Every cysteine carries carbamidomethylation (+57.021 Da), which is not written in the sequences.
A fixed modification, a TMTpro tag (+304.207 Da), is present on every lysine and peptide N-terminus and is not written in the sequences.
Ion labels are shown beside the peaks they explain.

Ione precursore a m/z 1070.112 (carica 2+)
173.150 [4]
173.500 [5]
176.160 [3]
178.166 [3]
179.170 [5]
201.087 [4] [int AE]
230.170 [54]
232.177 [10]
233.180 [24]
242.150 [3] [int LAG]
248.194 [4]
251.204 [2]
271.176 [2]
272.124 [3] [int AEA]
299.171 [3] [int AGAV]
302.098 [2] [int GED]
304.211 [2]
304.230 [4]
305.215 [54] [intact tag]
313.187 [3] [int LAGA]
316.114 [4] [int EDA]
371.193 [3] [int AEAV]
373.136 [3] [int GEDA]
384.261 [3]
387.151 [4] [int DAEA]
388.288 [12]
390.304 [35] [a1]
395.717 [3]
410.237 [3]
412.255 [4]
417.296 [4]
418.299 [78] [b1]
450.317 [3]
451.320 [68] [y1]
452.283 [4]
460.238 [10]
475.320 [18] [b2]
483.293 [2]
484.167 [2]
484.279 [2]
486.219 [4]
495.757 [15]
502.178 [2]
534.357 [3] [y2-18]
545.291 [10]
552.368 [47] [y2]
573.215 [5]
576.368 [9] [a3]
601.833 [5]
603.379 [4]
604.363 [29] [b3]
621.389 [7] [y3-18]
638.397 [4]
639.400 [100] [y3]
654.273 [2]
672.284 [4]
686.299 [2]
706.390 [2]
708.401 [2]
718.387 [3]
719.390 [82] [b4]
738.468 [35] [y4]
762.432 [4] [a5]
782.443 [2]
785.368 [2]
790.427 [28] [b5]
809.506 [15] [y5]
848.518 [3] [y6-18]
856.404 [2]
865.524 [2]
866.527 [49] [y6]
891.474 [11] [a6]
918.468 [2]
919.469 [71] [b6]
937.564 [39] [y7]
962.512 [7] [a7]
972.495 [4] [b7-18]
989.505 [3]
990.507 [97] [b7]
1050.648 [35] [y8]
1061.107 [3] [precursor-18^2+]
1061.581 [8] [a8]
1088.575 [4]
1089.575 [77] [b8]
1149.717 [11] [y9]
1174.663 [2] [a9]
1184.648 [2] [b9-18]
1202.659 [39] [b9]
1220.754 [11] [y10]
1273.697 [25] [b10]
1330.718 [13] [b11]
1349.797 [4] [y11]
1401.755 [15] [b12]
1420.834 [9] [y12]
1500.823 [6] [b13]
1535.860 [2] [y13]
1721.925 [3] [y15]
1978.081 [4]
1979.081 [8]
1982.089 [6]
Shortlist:
  LGEDAEAVLAGAVSTK (prob. 99%)
Mods: only the fixed ones; Molecular formula: C81[13C]14H161N19[15N]4O31; Theoretical neutral mass: 2138.2080 Da; Backbone bonds with an ion: 15 of 15; Source protein: Mitochondrial coenzyme A transporter SLC25A42 (Slc25a42, P0C546); Residues: 12-27; Species: Rattus norvegicus

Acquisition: Sample: Rattus norvegicus. Sample conditions: material: whole brain. Enzymatic digestion was performed using trypsin. MS instrument: Orbitrap Fusion | fragmentation: HCD.